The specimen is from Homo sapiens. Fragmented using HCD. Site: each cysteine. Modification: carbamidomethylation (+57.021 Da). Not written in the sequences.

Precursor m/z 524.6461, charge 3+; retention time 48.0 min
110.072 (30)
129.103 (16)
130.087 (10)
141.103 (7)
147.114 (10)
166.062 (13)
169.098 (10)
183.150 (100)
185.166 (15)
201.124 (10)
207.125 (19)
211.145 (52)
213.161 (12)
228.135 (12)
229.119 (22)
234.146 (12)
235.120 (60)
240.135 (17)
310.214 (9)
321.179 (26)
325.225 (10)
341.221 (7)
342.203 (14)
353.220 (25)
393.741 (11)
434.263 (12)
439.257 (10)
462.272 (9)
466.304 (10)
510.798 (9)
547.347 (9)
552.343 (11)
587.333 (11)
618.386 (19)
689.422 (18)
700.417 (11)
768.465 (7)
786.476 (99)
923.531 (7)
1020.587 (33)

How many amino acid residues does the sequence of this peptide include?
Peptide length = 15 residues.

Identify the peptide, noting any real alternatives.
PLVQ(deam)LPHPAALISSK
ID confidence: 99%

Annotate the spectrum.
183.150 a2+, 786.476 y8+, 235.120 internal PH, 211.145 b2+, 1020.587 y10+, 110.072 immonium H, 321.179 y3+, 353.220 internal PAAL, 229.119 internal VQ(deam), 207.125 internal PH-CO, 618.386 y6+, 689.422 y7+, 240.135 internal PAA, 129.103 y1-H2O+, 185.166 internal LV-CO, 342.203 internal LVQ(deam), 213.161 internal LV, 234.146 y2+, 434.263 y4+, 552.343 b5+, 393.741 y8++, 587.333 internal PHPAAL, 201.124 internal IS, 147.114 y1+, 169.098 internal PA, 439.257 b4+, 466.304 internal PAALI, 130.087 y1-NH3+, 510.798 y10++, 310.214 b3+, 547.347 y5+, 462.272 y9++, 141.103 internal PA-CO, 768.465 y8-H2O+, 923.531 y9+

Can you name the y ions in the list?
y1, y2, y3, y4, y5, y6, y7, y8, y9 and y10.

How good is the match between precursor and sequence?
The calculated m/z equals 524.6434; accordingly, the error equals +5.2 ppm.

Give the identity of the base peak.
m/z 183.150 represents a2+, namely the first 2 residues (PL), charge 1+, minus CO.